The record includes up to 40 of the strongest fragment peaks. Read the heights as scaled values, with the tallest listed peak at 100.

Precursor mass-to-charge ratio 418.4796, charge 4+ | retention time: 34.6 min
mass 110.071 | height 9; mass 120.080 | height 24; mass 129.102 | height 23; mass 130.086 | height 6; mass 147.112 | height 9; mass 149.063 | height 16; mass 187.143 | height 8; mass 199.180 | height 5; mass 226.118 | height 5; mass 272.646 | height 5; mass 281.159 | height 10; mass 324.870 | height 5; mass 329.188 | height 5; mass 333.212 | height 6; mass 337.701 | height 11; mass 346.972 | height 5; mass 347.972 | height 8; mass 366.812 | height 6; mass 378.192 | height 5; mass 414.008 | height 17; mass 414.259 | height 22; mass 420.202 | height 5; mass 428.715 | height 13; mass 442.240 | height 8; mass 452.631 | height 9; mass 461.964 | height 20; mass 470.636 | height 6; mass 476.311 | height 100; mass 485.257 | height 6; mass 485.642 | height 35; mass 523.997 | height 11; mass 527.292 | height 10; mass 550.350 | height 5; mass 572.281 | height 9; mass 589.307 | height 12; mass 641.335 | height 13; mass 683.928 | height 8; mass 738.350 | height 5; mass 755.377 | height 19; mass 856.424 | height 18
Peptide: ANKQFLLTNNGHSVK
Assignment confidence: firm, 99%
Mods: none
Formula: C73H119N23O22
Matched intensity: 38%
Bond coverage: 9 of 14
Protein: Carbonic anhydrase 12 (CA12, O43570)
Organism: Homo sapiens
Order not shown by the fragments: A1-Q4, G11-H12, S13-V14
Annotated peaks:
147.112  y1
333.212  y3
527.292  y5
641.335  y6
755.377  y7
378.192  y7^2
856.424  y8
428.715  y8^2
485.257  y9^2
442.240  b4
589.307  b5
129.102  y1-H2O
130.086  y1-NH3
738.350  y7-NH3
420.202  y8-NH3^2
572.281  b5-NH3
110.071  imm H
120.080  imm F

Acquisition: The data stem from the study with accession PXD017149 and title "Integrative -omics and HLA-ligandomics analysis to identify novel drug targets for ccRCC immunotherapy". Organism(s): Homo sapiens. HLA class I (W6/32) and class II (Tü39, L243) peptide complexes immunoaffinity purified from tissue; peptides analysed by reversed-phase nanoLC-MS/MS on LTQ Orbitrap, five technical replicates per sample; Proteome Discoverer search, unspecific cleavage, 5% FDR. The sample: material: tumor tissue; clinical group: clear cell renal cell carcinoma; extract: HLA class II peptides (Tü39 and L243 immunoprecipitation). Protease digestion: not performed. MS/MS on LTQ Orbitrap, fragmentation by HCD.